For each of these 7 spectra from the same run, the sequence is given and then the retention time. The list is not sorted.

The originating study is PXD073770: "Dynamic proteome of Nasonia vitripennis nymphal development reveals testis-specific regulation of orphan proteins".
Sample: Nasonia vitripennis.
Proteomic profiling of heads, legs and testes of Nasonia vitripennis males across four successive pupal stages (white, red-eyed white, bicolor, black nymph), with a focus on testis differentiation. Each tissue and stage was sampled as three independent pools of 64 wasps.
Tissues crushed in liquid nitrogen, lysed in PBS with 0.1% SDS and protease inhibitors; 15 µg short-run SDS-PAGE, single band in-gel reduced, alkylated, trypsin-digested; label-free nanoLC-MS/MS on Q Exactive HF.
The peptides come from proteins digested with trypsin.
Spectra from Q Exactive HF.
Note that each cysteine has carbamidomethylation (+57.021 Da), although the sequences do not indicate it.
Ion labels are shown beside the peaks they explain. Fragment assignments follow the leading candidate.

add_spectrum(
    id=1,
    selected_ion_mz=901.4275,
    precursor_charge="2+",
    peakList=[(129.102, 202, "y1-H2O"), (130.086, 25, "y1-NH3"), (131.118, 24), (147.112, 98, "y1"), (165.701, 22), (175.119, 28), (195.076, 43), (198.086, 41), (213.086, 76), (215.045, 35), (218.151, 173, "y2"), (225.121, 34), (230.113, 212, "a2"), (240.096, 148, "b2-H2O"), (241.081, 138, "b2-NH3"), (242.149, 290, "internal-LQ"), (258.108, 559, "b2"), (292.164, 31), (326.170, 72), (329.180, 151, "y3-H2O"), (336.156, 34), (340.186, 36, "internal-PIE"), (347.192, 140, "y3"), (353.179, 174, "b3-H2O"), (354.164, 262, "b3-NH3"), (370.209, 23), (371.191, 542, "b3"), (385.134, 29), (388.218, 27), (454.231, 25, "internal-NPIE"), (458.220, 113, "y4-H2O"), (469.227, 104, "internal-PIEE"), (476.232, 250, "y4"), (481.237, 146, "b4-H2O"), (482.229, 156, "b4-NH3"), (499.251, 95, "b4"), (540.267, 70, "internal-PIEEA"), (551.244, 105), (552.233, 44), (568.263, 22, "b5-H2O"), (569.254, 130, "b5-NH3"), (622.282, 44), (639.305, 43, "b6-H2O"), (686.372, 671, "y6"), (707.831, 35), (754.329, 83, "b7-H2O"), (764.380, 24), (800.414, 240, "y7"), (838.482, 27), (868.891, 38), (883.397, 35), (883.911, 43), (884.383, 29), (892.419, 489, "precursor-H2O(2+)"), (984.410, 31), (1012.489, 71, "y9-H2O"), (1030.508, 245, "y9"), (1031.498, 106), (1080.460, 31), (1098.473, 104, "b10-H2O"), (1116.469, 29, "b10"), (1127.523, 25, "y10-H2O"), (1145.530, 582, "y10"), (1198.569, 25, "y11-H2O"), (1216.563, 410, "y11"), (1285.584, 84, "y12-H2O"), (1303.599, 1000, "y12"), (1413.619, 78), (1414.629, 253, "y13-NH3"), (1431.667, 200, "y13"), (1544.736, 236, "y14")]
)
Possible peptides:
1. QELQSADETNPIEEAK (confidence 0.99)
tR = 41.8 min

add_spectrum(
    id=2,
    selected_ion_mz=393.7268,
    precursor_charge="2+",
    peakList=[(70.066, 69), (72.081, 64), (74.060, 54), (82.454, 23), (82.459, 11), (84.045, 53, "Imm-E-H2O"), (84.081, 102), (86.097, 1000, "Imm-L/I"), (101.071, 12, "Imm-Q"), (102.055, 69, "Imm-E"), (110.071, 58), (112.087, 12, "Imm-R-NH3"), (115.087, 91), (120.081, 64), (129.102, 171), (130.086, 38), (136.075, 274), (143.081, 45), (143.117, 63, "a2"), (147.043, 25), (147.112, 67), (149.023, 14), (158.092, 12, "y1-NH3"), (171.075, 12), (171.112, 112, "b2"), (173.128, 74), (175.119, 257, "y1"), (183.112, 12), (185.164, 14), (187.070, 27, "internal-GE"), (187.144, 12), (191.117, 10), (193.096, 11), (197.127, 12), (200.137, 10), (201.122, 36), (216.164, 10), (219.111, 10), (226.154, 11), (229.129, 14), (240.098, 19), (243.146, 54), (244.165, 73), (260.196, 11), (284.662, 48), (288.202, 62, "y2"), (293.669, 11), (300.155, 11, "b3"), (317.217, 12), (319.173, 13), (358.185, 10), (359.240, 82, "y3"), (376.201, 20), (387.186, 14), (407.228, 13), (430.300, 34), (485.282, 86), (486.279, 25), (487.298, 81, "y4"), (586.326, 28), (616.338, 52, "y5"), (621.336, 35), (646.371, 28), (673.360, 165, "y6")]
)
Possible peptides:
1. LGEQALR (confidence 0.99)
tR = 23.1 min

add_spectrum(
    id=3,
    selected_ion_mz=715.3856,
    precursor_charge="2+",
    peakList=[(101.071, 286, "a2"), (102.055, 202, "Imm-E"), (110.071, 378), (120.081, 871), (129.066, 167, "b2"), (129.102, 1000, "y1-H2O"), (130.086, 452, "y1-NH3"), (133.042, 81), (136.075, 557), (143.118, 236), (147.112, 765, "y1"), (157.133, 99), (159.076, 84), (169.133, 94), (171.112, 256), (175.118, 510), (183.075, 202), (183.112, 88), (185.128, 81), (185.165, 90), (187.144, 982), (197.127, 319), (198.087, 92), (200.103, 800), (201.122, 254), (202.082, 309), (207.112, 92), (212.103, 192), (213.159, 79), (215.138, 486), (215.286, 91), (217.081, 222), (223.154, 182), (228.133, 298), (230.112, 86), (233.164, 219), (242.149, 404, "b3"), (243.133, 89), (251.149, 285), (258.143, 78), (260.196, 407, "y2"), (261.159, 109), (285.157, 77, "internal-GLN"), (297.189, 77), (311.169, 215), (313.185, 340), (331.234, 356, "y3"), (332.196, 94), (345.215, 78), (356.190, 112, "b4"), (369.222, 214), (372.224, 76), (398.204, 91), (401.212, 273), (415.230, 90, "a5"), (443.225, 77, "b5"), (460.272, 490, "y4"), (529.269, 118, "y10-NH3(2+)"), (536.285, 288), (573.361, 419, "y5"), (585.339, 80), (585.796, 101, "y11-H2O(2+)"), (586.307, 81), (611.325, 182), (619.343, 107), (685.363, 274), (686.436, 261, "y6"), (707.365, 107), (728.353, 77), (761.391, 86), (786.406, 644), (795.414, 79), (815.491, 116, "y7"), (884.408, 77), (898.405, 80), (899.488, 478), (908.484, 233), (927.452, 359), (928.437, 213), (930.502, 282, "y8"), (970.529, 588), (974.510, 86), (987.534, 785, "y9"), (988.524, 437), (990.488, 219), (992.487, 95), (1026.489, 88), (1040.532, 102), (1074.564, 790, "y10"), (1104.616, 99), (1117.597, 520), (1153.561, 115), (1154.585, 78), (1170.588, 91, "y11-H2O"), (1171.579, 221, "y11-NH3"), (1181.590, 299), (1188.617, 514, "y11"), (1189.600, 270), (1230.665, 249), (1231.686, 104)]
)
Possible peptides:
1. AGLNSGDELIEAIK (confidence 0.90)
Apparently also in the isolation window: AQLFALTGVQPER, charge 2, m/z 715.39; its peaks: y1 175.118, b2 200.103, b3 313.185, y3 401.212, y6 685.363, y7 786.406, y8 899.488, y9 970.529, y10 1117.597
tR = 68.9 min

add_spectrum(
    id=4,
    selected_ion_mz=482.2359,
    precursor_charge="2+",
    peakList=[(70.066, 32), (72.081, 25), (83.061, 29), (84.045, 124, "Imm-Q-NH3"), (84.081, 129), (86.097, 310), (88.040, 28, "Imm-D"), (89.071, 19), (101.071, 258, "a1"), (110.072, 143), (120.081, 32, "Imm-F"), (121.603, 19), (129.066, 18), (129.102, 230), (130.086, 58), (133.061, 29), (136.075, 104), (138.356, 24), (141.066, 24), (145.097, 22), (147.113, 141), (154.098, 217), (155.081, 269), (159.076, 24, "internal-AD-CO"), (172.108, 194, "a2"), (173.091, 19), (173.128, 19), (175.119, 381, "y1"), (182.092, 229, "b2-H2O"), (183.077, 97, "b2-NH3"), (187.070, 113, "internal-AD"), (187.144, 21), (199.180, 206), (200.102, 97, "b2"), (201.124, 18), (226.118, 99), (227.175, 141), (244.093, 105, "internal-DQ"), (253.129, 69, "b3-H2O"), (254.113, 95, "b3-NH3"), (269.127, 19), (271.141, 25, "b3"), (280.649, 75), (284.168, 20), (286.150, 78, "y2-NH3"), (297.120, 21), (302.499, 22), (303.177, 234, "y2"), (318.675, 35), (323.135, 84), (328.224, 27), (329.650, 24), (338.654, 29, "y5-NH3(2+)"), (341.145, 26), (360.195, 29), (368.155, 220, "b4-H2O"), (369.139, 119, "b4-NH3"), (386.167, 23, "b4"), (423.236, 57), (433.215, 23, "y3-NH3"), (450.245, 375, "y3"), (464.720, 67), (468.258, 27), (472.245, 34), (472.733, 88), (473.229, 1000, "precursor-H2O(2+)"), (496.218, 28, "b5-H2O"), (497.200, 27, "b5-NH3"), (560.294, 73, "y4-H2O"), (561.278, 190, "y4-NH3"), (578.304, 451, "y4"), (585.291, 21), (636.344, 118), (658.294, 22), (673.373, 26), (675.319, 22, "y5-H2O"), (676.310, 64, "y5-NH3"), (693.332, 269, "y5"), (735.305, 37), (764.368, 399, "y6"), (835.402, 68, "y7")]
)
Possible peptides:
1. QAADQFQR (confidence 0.99)
tR = 17.5 min

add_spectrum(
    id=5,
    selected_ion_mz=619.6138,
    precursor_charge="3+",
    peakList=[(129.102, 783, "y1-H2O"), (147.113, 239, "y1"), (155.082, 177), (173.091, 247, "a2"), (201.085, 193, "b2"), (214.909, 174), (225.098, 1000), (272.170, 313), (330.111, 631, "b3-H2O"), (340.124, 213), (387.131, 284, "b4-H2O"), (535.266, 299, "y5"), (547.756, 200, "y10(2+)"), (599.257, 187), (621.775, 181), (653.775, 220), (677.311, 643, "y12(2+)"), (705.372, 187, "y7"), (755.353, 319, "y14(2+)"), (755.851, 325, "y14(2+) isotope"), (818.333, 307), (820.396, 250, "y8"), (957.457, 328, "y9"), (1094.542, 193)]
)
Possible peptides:
1. EAM[+15.9949]GVMQHHDAVTGTEK (confidence 0.99)
tR = 16.1 min

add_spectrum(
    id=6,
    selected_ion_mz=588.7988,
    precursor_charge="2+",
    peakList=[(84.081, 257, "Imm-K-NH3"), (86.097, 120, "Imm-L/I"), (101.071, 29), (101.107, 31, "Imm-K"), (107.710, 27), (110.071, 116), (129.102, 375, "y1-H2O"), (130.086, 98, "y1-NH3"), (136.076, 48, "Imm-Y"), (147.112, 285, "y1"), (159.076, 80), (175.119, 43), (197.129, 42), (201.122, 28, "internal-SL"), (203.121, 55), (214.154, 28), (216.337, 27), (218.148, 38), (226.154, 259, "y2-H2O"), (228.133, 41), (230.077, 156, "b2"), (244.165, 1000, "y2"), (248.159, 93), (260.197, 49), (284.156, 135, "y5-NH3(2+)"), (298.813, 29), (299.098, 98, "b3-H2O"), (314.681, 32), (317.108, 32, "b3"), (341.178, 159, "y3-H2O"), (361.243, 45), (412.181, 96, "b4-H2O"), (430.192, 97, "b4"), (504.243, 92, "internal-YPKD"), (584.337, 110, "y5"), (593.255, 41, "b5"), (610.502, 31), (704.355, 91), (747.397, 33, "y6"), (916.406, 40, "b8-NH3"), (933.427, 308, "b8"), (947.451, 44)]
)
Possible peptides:
1. NDSLYPKDPK (confidence 0.99)
tR = 20.2 min

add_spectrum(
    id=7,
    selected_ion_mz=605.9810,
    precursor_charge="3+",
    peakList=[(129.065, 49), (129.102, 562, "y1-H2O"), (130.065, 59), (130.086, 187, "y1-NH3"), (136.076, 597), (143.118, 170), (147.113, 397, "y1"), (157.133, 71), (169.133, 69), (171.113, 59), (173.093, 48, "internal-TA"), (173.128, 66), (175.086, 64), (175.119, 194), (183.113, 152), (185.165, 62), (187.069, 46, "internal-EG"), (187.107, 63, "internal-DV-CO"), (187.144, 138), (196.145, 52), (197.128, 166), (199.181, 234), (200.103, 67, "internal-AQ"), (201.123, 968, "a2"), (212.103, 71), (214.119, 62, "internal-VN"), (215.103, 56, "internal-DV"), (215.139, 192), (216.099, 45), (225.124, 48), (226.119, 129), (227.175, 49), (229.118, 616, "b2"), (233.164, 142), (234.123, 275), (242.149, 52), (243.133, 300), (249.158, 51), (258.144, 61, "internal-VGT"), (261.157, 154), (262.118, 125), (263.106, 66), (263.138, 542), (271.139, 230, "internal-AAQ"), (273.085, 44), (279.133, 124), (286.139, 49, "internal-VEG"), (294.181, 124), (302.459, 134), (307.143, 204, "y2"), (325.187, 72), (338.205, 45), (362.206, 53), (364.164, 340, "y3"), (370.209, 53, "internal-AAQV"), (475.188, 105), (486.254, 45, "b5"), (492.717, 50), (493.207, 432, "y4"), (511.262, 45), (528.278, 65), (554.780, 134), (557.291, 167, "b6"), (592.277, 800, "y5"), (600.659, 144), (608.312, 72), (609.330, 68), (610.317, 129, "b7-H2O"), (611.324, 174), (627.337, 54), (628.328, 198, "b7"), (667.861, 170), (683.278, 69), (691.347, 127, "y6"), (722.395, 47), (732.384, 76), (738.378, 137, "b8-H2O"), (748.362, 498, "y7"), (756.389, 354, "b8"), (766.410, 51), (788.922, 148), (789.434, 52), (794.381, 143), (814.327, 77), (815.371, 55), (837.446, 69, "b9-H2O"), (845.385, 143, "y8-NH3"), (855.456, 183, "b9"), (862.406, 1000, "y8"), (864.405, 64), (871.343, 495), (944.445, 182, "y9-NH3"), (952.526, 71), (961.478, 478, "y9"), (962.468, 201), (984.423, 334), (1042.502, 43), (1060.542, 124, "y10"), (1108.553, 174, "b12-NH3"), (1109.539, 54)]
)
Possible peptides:
1. LDVGTAAQVVNGVVEGCK (confidence 0.99)
tR = 79.4 min